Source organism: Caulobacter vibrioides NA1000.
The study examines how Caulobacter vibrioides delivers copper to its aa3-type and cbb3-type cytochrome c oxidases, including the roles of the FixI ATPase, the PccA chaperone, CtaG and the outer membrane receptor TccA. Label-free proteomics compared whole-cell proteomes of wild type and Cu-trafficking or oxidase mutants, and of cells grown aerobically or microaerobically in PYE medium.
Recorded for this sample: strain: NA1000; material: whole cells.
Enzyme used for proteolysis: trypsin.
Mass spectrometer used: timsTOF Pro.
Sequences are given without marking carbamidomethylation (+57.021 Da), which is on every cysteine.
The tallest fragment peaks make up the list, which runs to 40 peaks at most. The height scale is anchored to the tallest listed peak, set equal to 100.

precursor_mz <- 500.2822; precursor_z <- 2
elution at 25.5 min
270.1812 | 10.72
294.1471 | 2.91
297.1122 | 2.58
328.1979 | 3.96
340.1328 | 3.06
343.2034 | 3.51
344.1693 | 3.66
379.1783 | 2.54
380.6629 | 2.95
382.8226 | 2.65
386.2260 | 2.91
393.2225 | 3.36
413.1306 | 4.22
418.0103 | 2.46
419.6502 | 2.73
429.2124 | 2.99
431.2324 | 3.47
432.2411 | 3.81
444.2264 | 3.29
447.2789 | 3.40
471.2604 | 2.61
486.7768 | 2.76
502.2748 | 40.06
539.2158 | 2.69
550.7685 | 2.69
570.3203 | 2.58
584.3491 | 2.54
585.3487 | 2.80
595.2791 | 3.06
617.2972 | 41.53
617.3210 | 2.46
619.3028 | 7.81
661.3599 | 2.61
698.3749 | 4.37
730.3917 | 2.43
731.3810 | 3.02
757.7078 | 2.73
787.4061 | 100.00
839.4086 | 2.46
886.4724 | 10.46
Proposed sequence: IVGIDAAANR, 99%
Modifications: none | Chemical formula: C42H74N14O14 | Monoisotopic mass: 998.5509 Da | Precursor error: -1.0 ppm | Backbone bonds with an ion: 6 of 9 | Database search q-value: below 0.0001 | Species: Caulobacter vibrioides | Neutral mass: 998.550 Da
Fragment matches:
  431.23 y4
  502.27 y5
  617.30 y6
  730.39 y7
  787.41 y8
  886.47 y9
  270.18 b3